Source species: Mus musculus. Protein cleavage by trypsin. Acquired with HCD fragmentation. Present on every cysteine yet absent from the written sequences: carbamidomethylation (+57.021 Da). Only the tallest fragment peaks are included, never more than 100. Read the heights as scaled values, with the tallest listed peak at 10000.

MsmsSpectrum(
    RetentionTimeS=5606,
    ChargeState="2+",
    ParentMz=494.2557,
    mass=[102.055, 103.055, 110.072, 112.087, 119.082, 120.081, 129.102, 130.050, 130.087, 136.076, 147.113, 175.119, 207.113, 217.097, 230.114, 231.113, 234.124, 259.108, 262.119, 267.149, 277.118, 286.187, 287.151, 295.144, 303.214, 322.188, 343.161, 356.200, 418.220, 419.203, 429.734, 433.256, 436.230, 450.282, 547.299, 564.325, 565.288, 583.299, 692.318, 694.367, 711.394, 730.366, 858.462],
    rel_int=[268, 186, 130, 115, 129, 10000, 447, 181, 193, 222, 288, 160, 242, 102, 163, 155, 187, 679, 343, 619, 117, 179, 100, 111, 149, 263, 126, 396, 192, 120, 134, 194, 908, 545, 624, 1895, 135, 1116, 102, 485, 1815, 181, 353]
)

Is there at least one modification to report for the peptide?
Yes. To be listed: acetylation on the N-terminus.

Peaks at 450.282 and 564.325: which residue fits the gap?
Observed difference: 114.043. Matching residue: asparagine (N). Residue mass: 114.043.

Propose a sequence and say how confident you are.
[Acetyl]-SFFNFRK - 99%

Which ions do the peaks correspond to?
102.055  a(1)
112.087  immonium R-NH3
120.081  immonium F
129.102  y(1)-H2O
130.050  b(1)
130.087  y(1)-NH3
147.113  y(1)
234.124  int. FN-CO
259.108  b(2)-H2O
262.119  int. FN
267.149  int. FF-CO
277.118  b(2)
286.187  y(2)-NH3
295.144  int. FF
303.214  y(2)
356.200  y(5)++
418.220  int. NFR
429.734  y(6)++
433.256  y(3)-NH3
450.282  y(3)
547.299  y(4)-NH3
564.325  y(4)
565.288  int. FNFR
694.367  y(5)-NH3
711.394  y(5)
858.462  y(6)